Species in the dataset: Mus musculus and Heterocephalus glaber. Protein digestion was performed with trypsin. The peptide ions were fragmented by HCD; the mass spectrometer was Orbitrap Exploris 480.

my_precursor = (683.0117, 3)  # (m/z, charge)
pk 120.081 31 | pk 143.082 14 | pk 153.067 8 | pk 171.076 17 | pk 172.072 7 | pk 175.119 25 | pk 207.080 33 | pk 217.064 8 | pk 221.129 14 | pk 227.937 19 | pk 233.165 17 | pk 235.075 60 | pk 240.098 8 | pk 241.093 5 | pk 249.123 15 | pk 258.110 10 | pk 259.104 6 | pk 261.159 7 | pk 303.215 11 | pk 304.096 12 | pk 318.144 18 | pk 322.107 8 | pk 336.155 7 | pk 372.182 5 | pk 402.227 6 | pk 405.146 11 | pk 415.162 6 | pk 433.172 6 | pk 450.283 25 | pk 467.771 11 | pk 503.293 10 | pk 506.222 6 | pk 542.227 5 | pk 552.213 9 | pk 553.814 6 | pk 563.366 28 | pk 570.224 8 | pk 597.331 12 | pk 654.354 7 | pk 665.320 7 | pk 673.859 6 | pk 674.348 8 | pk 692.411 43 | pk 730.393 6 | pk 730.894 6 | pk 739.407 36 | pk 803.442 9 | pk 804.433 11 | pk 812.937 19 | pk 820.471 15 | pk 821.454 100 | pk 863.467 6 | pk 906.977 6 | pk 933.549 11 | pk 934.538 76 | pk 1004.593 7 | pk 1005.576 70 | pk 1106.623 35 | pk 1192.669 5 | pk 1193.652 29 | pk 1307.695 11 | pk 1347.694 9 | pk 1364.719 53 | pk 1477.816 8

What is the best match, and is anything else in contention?
M(+15.99)SSTFIGNSTAIQ(+0.98)ELFKR [confident]

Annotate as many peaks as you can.
120.081 imm(F); 171.076 b2-CH4SO; 172.072 internal-GN; 175.119 y1; 207.080 a2; 217.064 b2-H2O; 221.129 internal-TF-CO; 233.165 internal-FI-CO; 235.075 b2; 241.093 internal-GNS-H2O; 249.123 internal-TF; 258.110 b3-CH4SO; 259.104 internal-GNS; 261.159 internal-FI; 303.215 y2; 304.096 b3-H2O; 318.144 internal-STF-H2O; 322.107 b3; 336.155 internal-STF; 402.227 y6-H2O^2; 405.146 b4-H2O; 450.283 y3; 467.771 y7^2; 503.293 y8^2; 506.222 b5-CH4SO; 542.227 a5; 552.213 b5-H2O; 553.814 y9^2; 563.366 y4; 570.224 b5; 597.331 y10^2; 654.354 y11^2; 673.859 y12-H2O^2; 674.348 y12-NH3^2; 692.411 y5; 730.393 y13-H2O^2; 730.894 y13-NH3^2; 739.407 y13^2; 803.442 y6-H2O; 804.433 y6-NH3; 812.937 y14^2; 821.454 y6; 863.467 y15^2; 906.977 y16^2; 934.538 y7; 1005.576 y8; 1106.623 y9; 1193.652 y10; 1307.695 y11; 1347.694 y12-NH3; 1364.719 y12; 1477.816 y13

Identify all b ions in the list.
b2, b3 and b5.

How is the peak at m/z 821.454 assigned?
m/z 821.454 is labelled y6, which refers to the last 6 residues (QELFKR), charge 1+.

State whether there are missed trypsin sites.
1 found, after K17.